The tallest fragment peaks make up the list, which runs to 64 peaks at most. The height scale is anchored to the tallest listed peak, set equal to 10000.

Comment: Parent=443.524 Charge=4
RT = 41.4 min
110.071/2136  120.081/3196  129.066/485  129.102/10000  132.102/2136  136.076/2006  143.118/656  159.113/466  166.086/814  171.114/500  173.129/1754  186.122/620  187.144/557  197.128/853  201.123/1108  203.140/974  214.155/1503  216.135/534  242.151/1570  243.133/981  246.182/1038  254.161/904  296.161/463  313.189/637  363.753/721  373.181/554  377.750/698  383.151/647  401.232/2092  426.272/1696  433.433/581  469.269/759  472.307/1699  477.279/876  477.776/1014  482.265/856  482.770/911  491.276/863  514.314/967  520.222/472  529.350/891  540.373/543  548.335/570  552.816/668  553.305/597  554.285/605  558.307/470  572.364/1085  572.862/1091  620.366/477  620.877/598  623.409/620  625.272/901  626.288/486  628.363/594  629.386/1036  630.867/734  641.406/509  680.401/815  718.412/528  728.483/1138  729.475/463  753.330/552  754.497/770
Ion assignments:
y(5) 529.35
y(7) +AK 728.48
y(9)++ +SK 472.31
y(11)++ +SI 572.36
y(12)++ +N 629.39
b(2) +RP 254.16
b(3) +F 401.23
b(4) +L 514.31
b(5) +N 628.36
y(12)-NH3++ 620.88
F immonium 120.08
y(11)++ 13C 572.86
Likeliest peptide: RPFLNSISKAKAARLV
Assignment confidence: good
Competing matches: -
Formula: C80H139N25O20
Cleavages seen: 7 of 15
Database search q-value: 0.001
Source protein: 26S proteasome non-ATPase regulatory subunit 11 (PSMD11, O00231)
Residues: 74-89
Observed mass: 1770.067 Da

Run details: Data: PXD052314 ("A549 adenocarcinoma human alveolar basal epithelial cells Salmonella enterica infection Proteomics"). Species listed for the study: Escherichia coli and Homo sapiens. The sample: strain: A549; material: cells. Which protease was used? None; the peptides were measured undigested. The measurements used Orbitrap Exploris 480 as the mass spectrometer and HCD for fragmentation.